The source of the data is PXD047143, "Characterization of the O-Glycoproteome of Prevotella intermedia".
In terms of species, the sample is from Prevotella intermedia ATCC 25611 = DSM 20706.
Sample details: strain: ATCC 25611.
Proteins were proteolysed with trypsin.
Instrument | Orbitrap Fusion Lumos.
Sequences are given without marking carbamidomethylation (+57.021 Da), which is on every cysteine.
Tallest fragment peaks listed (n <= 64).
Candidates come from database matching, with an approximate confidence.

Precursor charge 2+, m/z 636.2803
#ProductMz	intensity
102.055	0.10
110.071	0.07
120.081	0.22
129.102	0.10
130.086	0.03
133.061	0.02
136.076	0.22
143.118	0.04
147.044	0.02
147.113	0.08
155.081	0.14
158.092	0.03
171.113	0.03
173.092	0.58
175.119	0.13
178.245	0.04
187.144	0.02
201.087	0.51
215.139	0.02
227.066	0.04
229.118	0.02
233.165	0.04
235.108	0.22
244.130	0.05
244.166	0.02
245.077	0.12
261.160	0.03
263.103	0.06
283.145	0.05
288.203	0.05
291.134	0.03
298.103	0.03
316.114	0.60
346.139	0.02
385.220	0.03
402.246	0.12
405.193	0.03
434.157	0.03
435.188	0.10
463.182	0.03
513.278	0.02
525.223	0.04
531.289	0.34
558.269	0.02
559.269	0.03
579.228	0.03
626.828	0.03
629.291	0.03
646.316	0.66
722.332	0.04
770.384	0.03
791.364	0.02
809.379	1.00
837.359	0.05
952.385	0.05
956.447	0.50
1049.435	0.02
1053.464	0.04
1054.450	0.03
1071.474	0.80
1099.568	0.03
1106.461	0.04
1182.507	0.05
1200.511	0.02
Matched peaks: y1 +R at 175.119; y2 +L at 288.203; y3 +N at 402.246; y4 +E at 531.289; y5 +D at 646.316; y6 +Y at 809.379; y6 2+ at 405.193; y7 +F at 956.447; y8 +D at 1071.474; y9 +E at 1200.511; b2 +AE at 201.087; b3 +D at 316.114; b4 +F at 463.182; y1-NH3 at 158.092; y3-NH3 at 385.220; y4-H2O at 513.278; y5-NH3 at 629.291; y6-H2O at 791.364; y8-H2O at 1053.464; y8-NH3 at 1054.450; y9-H2O at 1182.507; b3-H2O at 298.103; a2 at 173.092; a4 at 435.188; int ED-H2O at 227.066; int DF-CO at 235.108; int ED at 245.077; int DF at 263.103; imm E at 102.055; imm F at 120.081; imm Y at 136.076
ID: AEDFYDENLR, high, 99%
Formula: C55H78N14O21
Theoretical neutral mass: 1270.5466 Da
Precursor error: -0.4 ppm
Intensity explained: 84%
Order taken from the database: none